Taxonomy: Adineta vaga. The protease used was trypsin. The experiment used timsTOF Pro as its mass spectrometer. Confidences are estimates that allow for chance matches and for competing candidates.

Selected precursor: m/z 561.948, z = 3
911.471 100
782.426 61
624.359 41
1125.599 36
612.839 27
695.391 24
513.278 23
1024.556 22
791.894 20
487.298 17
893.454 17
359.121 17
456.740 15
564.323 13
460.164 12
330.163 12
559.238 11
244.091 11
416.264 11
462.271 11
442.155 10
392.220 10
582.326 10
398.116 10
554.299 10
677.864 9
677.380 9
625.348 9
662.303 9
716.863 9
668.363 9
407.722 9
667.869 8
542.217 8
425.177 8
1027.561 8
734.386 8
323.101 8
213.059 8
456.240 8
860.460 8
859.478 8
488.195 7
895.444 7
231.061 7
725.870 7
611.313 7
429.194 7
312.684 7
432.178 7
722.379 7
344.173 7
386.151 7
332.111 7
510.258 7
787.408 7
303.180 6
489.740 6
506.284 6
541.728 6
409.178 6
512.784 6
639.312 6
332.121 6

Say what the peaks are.
303.180 = y2 | 416.264 = y3 | 487.298 = y4 | 624.359 = y5 | 312.684 = y5^2+ | 695.391 = y6 | 782.426 = y7 | 911.471 = y8 | 456.240 = y8^2+ | 1024.556 = y9 | 512.784 = y9^2+ | 1125.599 = y10 | 612.839 = y11^2+ | 734.386 = y13^2+ | 791.894 = y14^2+ | 332.111 = b3 | 460.164 = b4 | 559.238 = b5 | 893.454 = y8-H2O | 554.299 = y10-H2O^2+ | 667.869 = y12-H2O^2+ | 668.363 = y12-NH3^2+ | 725.870 = y13-NH3^2+ | 442.155 = b4-H2O | 542.217 = b5-NH3 | 231.061 = internal DD | 244.091 = internal DQ | 359.121 = internal DDQ | 425.177 = internal ESAH

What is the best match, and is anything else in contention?
* TDDQVTIESAHAIQR: 99%

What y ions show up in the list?
y2, y3, y4, y5, y6, y7, y8, y9, y10, y11, y13 and y14.